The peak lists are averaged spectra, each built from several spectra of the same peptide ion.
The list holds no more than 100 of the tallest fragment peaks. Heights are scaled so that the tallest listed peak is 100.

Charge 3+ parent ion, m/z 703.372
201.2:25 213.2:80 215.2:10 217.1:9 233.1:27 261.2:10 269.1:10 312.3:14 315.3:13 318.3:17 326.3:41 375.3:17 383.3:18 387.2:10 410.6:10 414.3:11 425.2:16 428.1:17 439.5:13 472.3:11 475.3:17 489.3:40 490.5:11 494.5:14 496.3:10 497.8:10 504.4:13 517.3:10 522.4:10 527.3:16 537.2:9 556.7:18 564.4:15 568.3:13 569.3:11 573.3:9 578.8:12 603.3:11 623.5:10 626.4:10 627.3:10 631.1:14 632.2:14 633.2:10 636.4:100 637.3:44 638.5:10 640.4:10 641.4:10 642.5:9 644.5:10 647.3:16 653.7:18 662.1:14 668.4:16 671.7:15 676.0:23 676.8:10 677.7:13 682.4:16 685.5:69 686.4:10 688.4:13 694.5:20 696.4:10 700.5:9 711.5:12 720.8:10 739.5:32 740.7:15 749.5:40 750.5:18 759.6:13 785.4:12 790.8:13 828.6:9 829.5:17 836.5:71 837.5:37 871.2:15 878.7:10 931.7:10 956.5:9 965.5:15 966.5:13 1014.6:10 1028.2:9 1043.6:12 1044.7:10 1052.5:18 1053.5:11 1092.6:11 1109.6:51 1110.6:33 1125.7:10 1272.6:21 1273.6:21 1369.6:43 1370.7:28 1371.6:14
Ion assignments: 636.4 -> y5, 213.2 -> b2, 836.5 -> y7 or b9, 685.5 -> y12²⁺, 1109.6 -> y10, 637.3 -> y5 iso1, 1369.6 -> y12, 326.3 -> b3, 749.5 -> y6, 489.3 -> y4, 1110.6 -> y10 iso1, 739.5 -> b8, 1370.7 -> y12 iso1, 1272.6 -> y11 or b13, 1052.5 -> y9, 750.5 -> y6 iso1, 375.3 -> y3 or y6²⁺, 425.2 -> b4, 668.4 -> b7, 965.5 -> y8, 472.3 -> y4-NH3, 1053.5 -> y9 iso1, 496.3 -> b5, 720.8 -> y13²⁺, 640.4 -> a7
Peptide call: IVIVAN[Deamidated]GAPYGSESLFNSLR
P(correct): 99%
Molecular formula: C95H150N24O30; Species: Escherichia coli; Residues whose order the peaks leave open: I1-V2, N6-G7, P9-Y10, E13-S14, N17-R20

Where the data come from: Sample organism: Escherichia coli. Fragmentation | HCD. Fragment tolerance: 0.5 m/z.